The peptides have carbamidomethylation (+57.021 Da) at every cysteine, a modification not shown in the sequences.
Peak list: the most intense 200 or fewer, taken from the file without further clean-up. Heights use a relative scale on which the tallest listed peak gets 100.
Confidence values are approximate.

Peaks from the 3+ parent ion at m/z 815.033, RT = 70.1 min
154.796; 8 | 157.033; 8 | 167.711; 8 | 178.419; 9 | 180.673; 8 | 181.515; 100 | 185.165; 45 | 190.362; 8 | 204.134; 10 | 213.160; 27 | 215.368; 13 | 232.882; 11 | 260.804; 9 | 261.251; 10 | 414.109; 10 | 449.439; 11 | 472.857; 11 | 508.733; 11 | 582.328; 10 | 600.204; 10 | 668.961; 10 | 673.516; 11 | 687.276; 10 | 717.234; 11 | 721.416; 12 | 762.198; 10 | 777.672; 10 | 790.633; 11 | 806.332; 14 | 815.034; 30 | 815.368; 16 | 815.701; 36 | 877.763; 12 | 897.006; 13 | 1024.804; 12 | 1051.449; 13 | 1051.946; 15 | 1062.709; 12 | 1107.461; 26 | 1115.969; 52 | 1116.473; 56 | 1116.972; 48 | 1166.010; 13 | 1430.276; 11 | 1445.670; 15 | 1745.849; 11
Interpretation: LVEMCNNHPMFQFLFDESGK - 60%
Observed mass: 2442.077 Da
Identified fragments:
* 204.134 = y2
* 1445.670 = y12
* 1051.449 = y17^2+
* 1115.969 = y18^2+
* 213.160 = b2
* 1107.461 = y18-NH3^2+
* 185.165 = a2
* 815.034 = precursor^3+
* 815.368 = precursor^3+ 13C
* 815.701 = precursor^3+ 13C2
* 1051.946 = y17^2+ 13C
* 1116.473 = y18^2+ 13C
* 1116.972 = y18^2+ 13C2

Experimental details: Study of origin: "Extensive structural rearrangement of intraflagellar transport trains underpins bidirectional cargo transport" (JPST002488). Source organism: Chlamydomonas reinhardtii. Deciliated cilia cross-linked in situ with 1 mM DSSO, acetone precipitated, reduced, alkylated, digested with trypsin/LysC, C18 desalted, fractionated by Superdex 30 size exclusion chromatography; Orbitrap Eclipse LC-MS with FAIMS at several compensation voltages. Conditions of this sample: strain: CC-4422 (dhc1b-3, mt+); genotype: dhc1b-3 temperature-sensitive dynein-2 heavy chain mutant; material: cilia; treatment: 34 °C for 10 hours, in situ DSSO cross-linking; medium: Tris-acetate-phosphate (TAP); extract: DSSO cross-linked peptides, size exclusion chromatography fraction; fraction: SEC C4. Digestion protease: trypsin. Which instrument? Orbitrap Eclipse.